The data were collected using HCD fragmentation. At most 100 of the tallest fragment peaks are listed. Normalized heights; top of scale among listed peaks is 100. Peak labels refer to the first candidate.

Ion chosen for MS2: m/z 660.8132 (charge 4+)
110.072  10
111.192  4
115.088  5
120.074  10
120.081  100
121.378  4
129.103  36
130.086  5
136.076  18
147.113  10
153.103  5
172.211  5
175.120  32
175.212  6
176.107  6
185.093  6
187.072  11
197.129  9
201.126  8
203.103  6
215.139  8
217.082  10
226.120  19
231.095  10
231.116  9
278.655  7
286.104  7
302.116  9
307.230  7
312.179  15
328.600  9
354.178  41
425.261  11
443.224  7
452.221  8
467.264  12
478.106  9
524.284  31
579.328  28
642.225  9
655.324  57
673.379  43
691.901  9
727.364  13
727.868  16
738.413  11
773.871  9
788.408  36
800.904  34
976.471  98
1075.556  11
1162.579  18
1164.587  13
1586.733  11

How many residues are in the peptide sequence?
It contains 23 residues.

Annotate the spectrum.
175.120,y1+ +R
312.179,y2+ +H
425.261,y3+ +I
673.379,y5+ +TF
788.408,y6+ +D
976.471,y8+ +GM
1162.579,y10+ +SV
226.120,b2+ +PQ
354.178,b3+ +Q
467.264,b4+ +L
524.284,b5+ +G
655.324,b6+ +M
187.072,int(EG)
217.082,int(DT)
110.072,imm. H
120.081,imm. F

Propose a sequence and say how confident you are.
* PQQLGMFTEGELM(ox)SVGMDTFIHR [0.95]

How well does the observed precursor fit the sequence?
Since the calculated m/z is 660.8118, the error works out to +2.1 ppm.